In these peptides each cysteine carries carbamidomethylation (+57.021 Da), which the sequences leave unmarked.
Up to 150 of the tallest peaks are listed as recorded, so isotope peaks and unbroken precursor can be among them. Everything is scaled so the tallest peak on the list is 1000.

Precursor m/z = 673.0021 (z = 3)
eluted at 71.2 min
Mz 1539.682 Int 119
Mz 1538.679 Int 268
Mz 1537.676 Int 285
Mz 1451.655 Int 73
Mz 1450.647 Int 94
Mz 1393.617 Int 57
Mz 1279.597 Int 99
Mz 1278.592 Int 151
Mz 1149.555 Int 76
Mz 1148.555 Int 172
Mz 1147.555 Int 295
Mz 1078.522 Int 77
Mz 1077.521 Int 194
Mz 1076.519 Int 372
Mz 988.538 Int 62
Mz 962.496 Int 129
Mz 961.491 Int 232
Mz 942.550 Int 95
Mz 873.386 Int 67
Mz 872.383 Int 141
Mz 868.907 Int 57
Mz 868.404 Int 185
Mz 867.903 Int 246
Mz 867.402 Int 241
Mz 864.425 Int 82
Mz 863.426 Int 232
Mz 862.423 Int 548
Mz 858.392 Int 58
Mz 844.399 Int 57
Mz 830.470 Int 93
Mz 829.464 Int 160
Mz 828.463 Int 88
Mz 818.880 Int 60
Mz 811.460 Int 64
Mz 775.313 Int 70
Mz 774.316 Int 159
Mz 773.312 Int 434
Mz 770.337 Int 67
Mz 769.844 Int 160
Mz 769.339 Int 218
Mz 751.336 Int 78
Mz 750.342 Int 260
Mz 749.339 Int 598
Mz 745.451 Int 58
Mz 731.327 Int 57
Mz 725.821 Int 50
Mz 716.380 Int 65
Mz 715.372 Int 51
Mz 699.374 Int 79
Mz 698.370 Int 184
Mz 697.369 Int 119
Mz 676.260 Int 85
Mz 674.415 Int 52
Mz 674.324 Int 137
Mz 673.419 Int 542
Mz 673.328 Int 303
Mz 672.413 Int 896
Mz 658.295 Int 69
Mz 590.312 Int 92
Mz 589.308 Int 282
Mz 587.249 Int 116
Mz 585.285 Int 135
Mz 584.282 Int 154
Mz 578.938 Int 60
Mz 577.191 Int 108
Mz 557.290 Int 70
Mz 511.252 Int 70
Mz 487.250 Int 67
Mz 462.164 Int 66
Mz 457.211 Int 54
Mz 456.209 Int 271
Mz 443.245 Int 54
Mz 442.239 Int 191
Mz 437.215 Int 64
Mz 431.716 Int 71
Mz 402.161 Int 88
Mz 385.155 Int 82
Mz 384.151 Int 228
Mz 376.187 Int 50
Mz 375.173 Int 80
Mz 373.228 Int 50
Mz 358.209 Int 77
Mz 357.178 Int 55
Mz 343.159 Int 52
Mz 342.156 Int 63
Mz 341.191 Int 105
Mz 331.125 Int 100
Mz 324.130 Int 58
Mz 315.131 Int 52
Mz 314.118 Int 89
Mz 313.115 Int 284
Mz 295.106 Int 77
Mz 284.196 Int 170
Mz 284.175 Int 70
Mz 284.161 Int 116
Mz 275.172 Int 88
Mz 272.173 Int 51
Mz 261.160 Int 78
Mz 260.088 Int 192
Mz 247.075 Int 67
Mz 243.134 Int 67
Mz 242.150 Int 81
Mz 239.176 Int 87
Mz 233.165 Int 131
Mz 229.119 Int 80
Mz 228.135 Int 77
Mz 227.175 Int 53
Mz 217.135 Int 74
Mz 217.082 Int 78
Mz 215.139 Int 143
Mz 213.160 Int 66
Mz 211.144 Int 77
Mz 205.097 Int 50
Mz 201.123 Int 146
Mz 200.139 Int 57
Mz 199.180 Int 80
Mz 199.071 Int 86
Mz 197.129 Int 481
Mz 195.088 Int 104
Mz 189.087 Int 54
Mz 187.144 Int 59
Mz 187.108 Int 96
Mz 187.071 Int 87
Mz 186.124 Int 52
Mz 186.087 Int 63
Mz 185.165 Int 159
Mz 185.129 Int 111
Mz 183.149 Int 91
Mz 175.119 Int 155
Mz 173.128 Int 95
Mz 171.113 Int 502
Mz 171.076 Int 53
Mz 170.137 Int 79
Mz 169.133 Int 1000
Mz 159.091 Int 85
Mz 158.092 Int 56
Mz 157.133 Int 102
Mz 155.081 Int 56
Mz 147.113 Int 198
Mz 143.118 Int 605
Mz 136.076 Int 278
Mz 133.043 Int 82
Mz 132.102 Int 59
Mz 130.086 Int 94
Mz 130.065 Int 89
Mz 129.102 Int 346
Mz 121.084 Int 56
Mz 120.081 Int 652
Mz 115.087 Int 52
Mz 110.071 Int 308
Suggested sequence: GLIPVSGDMADVLCFTGHK - 0.99
Error: +1.8 ppm
Matched intensity: 58%
Matched peaks: 110.071 imm. H, 120.081 imm. F, 121.084 imm. F M+1, 129.102 y1-H2O, 130.086 y1-NH3, 133.043 imm. C(cam), 143.118 a2, 147.113 y1, 169.133 int PV-CO, 170.137 int PV-CO M+1, 171.113 b2, 183.149 int IP-CO, 185.165 int VL-CO, 187.071 int AD, 187.108 int VS, 195.088 int GH, 197.129 int PV, 199.180 int LI-CO, 211.144 int IP, 213.160 int VL, 227.175 int LI, 247.075 int DM, 260.088 int SGD, 284.161 int PVS, 284.175 y2, 284.196 b3, 341.191 y3, 375.173 y6²⁺, 431.716 y7²⁺, 442.239 y4, 443.245 y4 M+1, 456.209 int PVSGD, 457.211 int PVSGD M+1, 587.249 int PVSGDM, 589.308 y5, 590.312 y5 M+1, 725.821 y13²⁺, 731.327 y6-H2O, 749.339 y6, 750.342 y6 M+1, 769.339 y14²⁺, 769.844 y14²⁺ M+1, 818.880 y15²⁺, 858.392 y16-H2O²⁺, 862.423 y7, 863.426 y7 M+1, 864.425 y7 M+2, 867.402 y16²⁺, 867.903 y16²⁺ M+1, 868.404 y16²⁺ M+2, 868.907 y16²⁺ M+3, 961.491 y8, 962.496 y8 M+1, 1076.519 y9, 1077.521 y9 M+1, 1078.522 y9 M+2, 1147.555 y10, 1148.555 y10 M+1, 1149.555 y10 M+2, 1278.592 y11, 1279.597 y11 M+1, 1393.617 y12, 1450.647 y13, 1451.655 y13 M+1, 1537.676 y14, 1538.679 y14 M+1, 1539.682 y14 M+2

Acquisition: Enzymatic digestion was performed using trypsin. These are HCD spectra acquired on Orbitrap Exploris 480.